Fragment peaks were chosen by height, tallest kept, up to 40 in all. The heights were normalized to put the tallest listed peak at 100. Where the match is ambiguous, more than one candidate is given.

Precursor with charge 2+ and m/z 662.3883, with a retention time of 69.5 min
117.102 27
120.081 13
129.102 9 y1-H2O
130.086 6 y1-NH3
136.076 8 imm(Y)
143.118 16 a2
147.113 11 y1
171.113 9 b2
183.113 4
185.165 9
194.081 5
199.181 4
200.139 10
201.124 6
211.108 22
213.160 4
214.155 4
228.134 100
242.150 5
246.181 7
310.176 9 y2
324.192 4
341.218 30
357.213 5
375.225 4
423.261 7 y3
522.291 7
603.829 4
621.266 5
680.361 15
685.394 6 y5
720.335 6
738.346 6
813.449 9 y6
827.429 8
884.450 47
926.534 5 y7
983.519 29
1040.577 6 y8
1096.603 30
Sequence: GLLNIQYVIYK, confident
Monoisotopic mass: 1322.7598 Da; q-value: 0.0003; From protein: Carbamoyl phosphate synthase large chain (carB, A0A857DM20); Protein positions: 814-824; Protein's organism: Dehalobacter restrictus; Stretches of unproven order: G1-L2, Y7-V8
Further peaks fit a co-eluting peptide: VQLVGFGTFEVK (2+), giving b2 228.134, y2 246.181, b3 341.218, y3 375.225, y4 522.291, y6 680.361, y7 827.429, y8 884.450, y9 983.519, y10 1096.603

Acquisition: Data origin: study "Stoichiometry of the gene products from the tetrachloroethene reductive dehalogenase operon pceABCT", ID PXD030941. The sample is from Dehalobacter restrictus. Protein digestion was performed with trypsin. Acquisition details: instrument Orbitrap Exploris 480, fragmentation HCD.